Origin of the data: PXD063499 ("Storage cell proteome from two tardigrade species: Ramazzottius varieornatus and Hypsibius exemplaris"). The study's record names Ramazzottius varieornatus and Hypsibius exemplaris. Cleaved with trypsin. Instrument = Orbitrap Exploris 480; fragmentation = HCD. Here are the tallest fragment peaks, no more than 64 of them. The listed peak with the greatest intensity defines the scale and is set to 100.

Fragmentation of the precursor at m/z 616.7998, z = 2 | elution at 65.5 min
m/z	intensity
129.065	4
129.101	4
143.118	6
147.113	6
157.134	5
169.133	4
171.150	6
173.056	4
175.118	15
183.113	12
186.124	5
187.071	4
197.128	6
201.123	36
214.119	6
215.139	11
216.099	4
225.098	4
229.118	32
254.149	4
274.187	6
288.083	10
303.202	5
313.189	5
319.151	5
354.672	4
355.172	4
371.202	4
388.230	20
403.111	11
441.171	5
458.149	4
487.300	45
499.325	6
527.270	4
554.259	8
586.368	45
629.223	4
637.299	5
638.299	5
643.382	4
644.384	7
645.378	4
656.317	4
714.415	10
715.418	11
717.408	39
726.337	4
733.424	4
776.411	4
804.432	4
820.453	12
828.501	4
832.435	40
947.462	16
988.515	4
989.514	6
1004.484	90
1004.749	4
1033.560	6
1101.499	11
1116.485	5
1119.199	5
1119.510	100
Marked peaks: y10 1119.51, y9 1004.48, y4 487.30, y5 586.37, y7 832.44, y6 717.41, a2 201.12, b2 229.12, y3 388.23, y8 947.46, y1 175.12, y10-H2O 1101.50, internal DGDD 403.11, internal DGD 288.08, y2 274.19, internal VN 214.12, internal VVN 313.19, internal VN-CO 186.12, internal DG 173.06, b6-H2O 629.22, y3-NH3 371.20
Assignment: IDGDDMVVNVR (99%)
Mods: none; Monoisotopic mass: 1231.5867 Da; Matched intensity: 70%; Bond coverage: 10 of 10; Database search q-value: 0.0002; Protein: Papilin (RvY_11503, A0A1D1VGD8); Measured neutral mass: 1231.585 Da; Stretches of unproven order: none
Likely co-fragmented peptide: HSTDLTASSSAGLSSQTIAGSPVGVK (4+, m/z 615.31): y1 147.11, b2 225.10, y3 303.20, b4 441.17, y5 499.33, b5 554.26, y7 643.38, y8 714.42, b7 726.34